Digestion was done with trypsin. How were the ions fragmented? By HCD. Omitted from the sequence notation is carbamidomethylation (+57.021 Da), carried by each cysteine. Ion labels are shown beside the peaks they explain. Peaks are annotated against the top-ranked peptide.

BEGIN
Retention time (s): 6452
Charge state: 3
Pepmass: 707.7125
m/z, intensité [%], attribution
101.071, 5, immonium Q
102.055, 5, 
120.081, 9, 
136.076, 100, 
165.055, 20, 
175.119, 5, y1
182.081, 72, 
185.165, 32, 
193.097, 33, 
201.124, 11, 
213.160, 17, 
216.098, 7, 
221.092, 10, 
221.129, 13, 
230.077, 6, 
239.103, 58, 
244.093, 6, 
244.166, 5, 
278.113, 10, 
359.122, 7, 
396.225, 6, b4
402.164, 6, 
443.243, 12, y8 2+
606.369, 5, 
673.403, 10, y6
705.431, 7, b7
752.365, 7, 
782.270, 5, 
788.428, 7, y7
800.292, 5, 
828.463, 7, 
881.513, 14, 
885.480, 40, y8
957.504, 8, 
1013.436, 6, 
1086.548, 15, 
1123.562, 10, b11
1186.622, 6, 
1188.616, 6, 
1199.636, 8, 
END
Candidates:
1) PALNPIVTDSDLPDSQVLAR - 0.90
Modified residues: none | Calculated mass: 2120.1113 Da | Mass error: +2.0 ppm | Matched intensity: 16% | Cleavages seen: 7 of 19 | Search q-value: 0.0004